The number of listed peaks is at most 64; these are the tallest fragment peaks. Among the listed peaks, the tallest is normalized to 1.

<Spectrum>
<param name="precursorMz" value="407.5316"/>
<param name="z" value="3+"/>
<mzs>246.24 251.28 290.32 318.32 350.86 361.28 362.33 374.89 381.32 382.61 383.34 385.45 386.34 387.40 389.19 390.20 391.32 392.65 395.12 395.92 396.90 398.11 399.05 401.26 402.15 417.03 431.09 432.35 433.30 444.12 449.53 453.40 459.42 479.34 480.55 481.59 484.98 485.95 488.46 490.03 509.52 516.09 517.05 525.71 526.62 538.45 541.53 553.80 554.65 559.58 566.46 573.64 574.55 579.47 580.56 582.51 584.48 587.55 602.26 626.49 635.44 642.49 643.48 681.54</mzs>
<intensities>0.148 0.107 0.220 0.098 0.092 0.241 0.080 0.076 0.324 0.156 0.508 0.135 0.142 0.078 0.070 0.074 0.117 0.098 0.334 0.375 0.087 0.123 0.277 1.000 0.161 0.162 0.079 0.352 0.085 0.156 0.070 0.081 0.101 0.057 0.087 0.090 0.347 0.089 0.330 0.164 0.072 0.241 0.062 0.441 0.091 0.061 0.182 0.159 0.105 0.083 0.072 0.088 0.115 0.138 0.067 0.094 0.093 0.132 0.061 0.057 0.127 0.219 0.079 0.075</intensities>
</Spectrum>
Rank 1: YQHAAAFADAR
Match confidence: strong
Mods: none | Elemental formula: C54H77N17O16 | Monoisotopic mass: 1219.5734 Da | Explained intensity: 33% | Neutral mass: 1219.573 Da
Annotation: 246.24: y2, 290.32: y5(2+), 361.28: y3, 362.33: y3 isotope, 395.12: b7(2+), 401.26: a3, 432.35: y4, 433.30: y4 isotope, 479.34: b9-H2O(2+), 488.46: b9(2+), 579.47: y5, 580.56: y5 isotope, 642.49: b6, 643.48: b6 isotope

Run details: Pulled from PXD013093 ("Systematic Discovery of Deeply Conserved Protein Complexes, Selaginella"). This one is from Selaginella moellendorffii. Sample details: run type: fraction series; material: green tissue; extract: native protein extract, size exclusion chromatography; fraction: SEC fraction 20. Digestion was done with trypsin. The experiment used Orbitrap Fusion Lumos as its mass spectrometer. Expect fragment mass errors of up to 0.5 m/z.